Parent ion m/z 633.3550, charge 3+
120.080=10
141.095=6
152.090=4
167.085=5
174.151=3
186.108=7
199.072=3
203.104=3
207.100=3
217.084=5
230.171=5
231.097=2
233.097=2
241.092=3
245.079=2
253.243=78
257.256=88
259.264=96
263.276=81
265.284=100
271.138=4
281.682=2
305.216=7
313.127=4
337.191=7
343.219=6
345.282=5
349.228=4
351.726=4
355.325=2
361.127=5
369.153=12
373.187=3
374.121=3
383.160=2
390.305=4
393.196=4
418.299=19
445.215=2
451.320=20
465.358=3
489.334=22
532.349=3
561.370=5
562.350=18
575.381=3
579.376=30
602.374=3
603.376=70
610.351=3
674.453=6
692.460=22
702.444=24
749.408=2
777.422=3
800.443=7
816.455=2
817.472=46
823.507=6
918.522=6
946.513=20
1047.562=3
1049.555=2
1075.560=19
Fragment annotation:
ion	m/z
y1 +K(+304.21)	451.320
y2 +Q	579.376
y3 +L	692.460
y4 +M	823.507
b1 +(+304.21)-L	418.299
b2 +A	489.334
b3 +N	603.376
b4 +V	702.444
b5 +D	817.472
b6 +E	946.513
b7 +E	1075.560
y2-H2O	561.370
y2-NH3	562.350
y2-NH3²⁺	281.682
y3-H2O	674.453
b5-NH3	800.443
a1	390.305
a3	575.381
a6	918.522
a7	1047.562
internal MLQ	373.187
internal DEE	374.121
cleaved tag	305.216
Best candidate: (+304.21)-LANVDEEMLQK(+304.21)
Confidence in the match: 99%
Elemental formula: C70[13C]14H142N16[15N]4O26S
Calculated mass: 1897.0476 Da
Mass error: -2.3 ppm
Intensity explained: 38%
Measured neutral mass: 1897.043 Da

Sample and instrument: The biological material was derived from Cricetulus griseus. Enzyme used for proteolysis: trypsin. Spectra from timsTOF Pro.